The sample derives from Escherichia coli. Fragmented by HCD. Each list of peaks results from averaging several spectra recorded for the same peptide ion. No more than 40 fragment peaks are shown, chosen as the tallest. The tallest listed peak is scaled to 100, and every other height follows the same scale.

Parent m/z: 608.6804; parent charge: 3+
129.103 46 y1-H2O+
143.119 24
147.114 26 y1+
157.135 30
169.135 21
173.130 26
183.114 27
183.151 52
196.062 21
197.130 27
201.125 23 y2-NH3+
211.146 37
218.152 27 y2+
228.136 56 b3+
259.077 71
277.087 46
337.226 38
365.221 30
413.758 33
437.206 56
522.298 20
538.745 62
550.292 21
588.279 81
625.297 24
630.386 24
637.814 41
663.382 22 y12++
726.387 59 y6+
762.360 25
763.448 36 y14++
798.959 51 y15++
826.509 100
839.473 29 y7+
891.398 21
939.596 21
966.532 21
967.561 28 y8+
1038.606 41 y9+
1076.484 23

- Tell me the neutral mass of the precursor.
  Take the m/z, subtract 1.00728, multiply what remains by 3, and you get 1823.019 Da.

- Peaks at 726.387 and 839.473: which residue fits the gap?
  The residue mass of leucine or isoleucine (L/I) is 113.084, which matches the gap of 113.086.

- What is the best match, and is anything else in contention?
  GAVASLTSVAKLPFTYAK [near certain, 99%]

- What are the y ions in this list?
  y1, y2, y6, y7, y8, y9, y12, y14 and y15.